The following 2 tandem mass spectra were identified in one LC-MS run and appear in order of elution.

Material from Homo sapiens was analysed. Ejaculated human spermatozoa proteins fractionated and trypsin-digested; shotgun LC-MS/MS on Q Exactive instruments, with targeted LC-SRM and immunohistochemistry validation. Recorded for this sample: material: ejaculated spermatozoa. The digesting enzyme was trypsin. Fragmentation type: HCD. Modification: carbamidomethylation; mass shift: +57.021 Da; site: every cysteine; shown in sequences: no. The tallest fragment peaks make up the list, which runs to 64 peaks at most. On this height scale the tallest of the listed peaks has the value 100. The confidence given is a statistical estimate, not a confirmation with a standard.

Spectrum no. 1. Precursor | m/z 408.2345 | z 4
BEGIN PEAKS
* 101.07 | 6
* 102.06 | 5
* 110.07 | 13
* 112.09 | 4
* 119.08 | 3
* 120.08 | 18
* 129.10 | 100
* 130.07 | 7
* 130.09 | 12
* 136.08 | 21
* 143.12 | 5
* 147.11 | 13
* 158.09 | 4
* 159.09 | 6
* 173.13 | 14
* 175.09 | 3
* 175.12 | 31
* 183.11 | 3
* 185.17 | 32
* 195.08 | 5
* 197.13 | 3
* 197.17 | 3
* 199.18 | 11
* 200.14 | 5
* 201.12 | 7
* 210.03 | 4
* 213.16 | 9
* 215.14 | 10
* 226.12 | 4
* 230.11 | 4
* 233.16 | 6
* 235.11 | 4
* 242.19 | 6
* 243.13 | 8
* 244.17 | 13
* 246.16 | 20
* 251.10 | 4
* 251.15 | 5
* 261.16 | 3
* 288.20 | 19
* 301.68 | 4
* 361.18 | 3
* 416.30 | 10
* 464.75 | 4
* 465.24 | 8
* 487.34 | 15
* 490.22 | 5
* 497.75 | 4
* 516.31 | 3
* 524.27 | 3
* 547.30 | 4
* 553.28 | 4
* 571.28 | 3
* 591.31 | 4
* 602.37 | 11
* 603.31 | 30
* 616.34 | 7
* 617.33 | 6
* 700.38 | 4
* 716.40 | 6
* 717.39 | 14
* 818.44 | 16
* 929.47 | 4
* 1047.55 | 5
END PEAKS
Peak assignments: 175.12 (y1 +R) | 288.20 (y2 +L) | 416.30 (y3 +K) | 487.34 (y4 +A) | 244.17 (y4++) | 602.37 (y5 +D) | 301.68 (y5++) | 717.39 (y6 +D) | 818.44 (y7 +T) | 1047.55 (y9 +TQ) | 524.27 (y9++) | 213.16 (b2 +VL) | 158.09 (y1-NH3) | 200.14 (y3-NH3++) | 929.47 (y8-NH3) | 464.75 (y8-H2O++) | 465.24 (y8-NH3++) | 700.38 (y12-H2O++) | 185.17 (a2) | 101.07 (Q immonium) | 102.06 (E immonium) | 112.09 (R-NH3 immonium)
Top hit: VLKLETQTDDAKLR
Estimated confidence: near certain
Calculated monoisotopic mass: 1628.9097 Da | Precursor mass error: -0.5 ppm

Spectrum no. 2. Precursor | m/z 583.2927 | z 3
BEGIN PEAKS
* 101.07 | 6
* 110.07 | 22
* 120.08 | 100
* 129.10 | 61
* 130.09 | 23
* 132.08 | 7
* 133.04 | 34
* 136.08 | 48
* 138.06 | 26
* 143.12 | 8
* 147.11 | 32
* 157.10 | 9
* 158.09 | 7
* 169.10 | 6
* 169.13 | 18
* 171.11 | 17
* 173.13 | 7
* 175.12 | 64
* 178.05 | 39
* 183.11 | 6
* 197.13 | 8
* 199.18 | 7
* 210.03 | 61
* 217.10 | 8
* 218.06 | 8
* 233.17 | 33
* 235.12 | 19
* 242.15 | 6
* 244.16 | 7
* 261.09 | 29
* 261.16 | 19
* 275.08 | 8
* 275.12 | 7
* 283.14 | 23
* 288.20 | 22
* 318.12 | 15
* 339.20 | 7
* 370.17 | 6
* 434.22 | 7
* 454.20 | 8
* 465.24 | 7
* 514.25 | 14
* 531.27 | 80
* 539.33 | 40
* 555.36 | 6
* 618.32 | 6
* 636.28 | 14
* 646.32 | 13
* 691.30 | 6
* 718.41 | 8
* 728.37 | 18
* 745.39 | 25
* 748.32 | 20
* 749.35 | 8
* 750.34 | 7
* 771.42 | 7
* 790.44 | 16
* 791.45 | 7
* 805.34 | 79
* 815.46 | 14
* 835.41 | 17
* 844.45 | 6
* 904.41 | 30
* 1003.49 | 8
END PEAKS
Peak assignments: 175.12 (y1 +R) | 434.22 (y3 +VC) | 531.27 (y4 +P) | 691.30 (y5 +C) | 748.32 (y6 +G) | 805.34 (y7 +G) | 904.41 (y8 +V) | 1003.49 (y9 +V) | 646.32 (b6) | 745.39 (b7 +V) | 844.45 (b8 +V) | 158.09 (y1-NH3) | 318.12 (y2-NH3) | 514.25 (y4-NH3) | 618.32 (a6) | 275.08 (internal GGC) | 283.14 (internal PAN) | 370.17 (internal PANS) | 133.04 (C(cam) immonium) | 136.08 (Y immonium)
Top hit: YPANSIVVVGGCPVCR
Estimated confidence: near certain
Calculated monoisotopic mass: 1746.8545 Da | Precursor mass error: +1.0 ppm